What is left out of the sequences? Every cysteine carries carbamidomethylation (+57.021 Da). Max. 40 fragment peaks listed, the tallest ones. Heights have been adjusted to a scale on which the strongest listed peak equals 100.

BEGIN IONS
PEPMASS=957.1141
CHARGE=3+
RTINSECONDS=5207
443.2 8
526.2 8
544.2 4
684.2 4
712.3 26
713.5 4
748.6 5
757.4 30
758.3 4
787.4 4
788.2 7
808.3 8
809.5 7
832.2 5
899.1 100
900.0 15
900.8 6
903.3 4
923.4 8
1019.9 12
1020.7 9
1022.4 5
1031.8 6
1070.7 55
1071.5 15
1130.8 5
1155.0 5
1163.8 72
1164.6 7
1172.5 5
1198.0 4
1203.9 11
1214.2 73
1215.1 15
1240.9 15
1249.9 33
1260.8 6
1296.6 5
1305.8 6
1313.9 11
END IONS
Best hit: [Formyl]-SGAQATWTELPWPHEKVDGALCMEK (unlikely, 30%); alternatively S[Formyl]GAQATWTELPWPHEKVDGALCMEK (unlikely, 5%); alternatively none of these (likely, 65%)
The peaks do not settle the modification site.
Observed mass: 2868.320 Da
Fragment annotation for the leading candidate:
b5 443.2
b6-H2O 526.2
b6 544.2
b7-H2O 712.3
b7-H2O isotope 713.5
y13 2+ 757.4
y7 808.3
y15 2+ 899.1
y8 923.4
y17 2+ 1019.9
y9 1022.4
b18 2+ 1031.8
y18 2+ 1070.7
y19 2+ 1163.8
y20 2+ 1214.2
y21-H2O 2+ 1240.9
y21 2+ 1249.9
y22 2+ 1313.9

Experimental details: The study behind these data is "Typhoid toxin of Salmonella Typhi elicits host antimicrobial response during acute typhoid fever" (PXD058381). Species: Homo sapiens. Conditions of this sample: material: blood plasma, immunodepleted of 14 abundant proteins. Digestion of the proteins employed trypsin. Precursors were fragmented using CID; instrument: LTQ Orbitrap Elite. Expect fragment mass errors of up to 0.5 m/z.